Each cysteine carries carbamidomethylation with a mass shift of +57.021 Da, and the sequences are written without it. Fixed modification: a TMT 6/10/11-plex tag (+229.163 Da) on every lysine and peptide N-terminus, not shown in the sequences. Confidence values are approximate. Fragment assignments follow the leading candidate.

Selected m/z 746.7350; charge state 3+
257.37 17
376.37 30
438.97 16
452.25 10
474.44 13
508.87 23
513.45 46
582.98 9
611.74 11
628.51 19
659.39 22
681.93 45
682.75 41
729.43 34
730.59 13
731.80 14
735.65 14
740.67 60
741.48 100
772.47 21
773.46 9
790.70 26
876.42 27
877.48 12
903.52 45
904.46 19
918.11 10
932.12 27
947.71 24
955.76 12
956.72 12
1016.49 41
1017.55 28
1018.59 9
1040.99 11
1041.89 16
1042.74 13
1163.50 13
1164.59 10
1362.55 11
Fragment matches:
y2²⁺ 257.37
y1 376.37
y5²⁺ 438.97
y6²⁺ 474.44
b7²⁺ 508.87
y2 513.45
y8²⁺ 611.74
y3 628.51
b4 659.39
b10²⁺ 681.93
y4 729.43
y4 isotope 730.59
prec-H2O³⁺ 740.67
b5 772.47
b5 isotope 773.46
y11²⁺ 790.70
y5 876.42
y5 isotope 877.48
b6 903.52
b6 isotope 904.46
b14²⁺ 932.12
y6 947.71
y14²⁺ 955.76
b7 1016.49
b7 isotope 1017.55
b8 1163.50
b8 isotope 1164.59
Match: VSQDLMLFQAFTDHK
Chance of being right: 0.99
Formula: C96[13C]8H162N22[15N]2O28S; Monoisotopic mass: 2237.1920 Da; Share of listed intensity explained: 71%; Taxon: Sparus aurata; Measured neutral mass: 2237.183 Da; Order not shown by the fragments: S2-D4

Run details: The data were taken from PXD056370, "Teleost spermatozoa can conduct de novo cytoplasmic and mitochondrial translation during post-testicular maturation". Species: Sparus aurata. Digest: trypsin. Tandem mass spectra were obtained by CID. Fragment masses are of low resolution, good to about 0.5 m/z.